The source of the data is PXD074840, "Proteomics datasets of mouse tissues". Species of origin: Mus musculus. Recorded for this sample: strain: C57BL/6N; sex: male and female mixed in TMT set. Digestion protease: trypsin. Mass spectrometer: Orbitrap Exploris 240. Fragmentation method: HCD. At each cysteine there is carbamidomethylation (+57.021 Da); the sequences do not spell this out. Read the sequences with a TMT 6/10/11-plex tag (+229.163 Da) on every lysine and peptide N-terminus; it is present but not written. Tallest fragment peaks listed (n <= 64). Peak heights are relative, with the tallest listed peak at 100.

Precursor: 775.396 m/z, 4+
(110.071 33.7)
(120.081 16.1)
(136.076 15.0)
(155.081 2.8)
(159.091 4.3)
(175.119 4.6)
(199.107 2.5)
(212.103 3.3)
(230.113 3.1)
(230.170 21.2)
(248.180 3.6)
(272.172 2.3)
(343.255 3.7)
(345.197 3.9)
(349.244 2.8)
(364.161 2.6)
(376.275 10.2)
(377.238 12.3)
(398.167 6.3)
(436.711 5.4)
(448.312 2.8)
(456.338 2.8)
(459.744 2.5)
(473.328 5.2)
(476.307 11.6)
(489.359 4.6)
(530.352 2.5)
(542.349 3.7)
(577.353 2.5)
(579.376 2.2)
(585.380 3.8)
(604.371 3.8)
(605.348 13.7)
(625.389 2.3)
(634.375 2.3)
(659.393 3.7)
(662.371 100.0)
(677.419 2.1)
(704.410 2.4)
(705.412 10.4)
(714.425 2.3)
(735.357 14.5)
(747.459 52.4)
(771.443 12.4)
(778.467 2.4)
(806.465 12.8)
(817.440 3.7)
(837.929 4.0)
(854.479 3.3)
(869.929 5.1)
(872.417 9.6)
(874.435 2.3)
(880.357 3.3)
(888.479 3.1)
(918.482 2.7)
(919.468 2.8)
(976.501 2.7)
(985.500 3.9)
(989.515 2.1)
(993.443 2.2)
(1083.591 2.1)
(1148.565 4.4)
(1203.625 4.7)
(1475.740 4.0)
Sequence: ILEEGM[Oxidation]AASPEHIDVIYLHGYGWPR
Reliability: high, 99%
Could also be: -
Modified residues: oxidation on M6
Formula: C139[13C]4H213N34[15N]O40S
Calculated monoisotopic mass: 3097.5534 Da
Explained intensity: 35%
Cleavages seen: 17 of 24
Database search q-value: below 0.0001
Protein: Peroxisomal bifunctional enzyme (Ehhadh, Q9DBM2)
Precursor neutral mass: 3097.555 Da
Stretches of unproven order: A8-S9, P10-I13, G20-W23
Peak annotations:
175.119,y1
272.172,y2
735.357,y6
872.417,y7
436.711,y7^2+
985.500,y8
1148.565,y9
1475.740,y12
976.501,y16^2+
343.255,b1
456.338,b2
585.380,b3
714.425,b4
771.443,b5
918.482,b6
989.515,b7
869.929,b14^2+
919.468,b15^2+
854.479,b6-CH4SO
1083.591,b9-CH4SO
212.103,internal-AAS-H2O
230.113,internal-AAS
364.161,internal-PEH
110.071,imm. H
136.076,imm. Y
159.091,imm. W
230.170,tag ion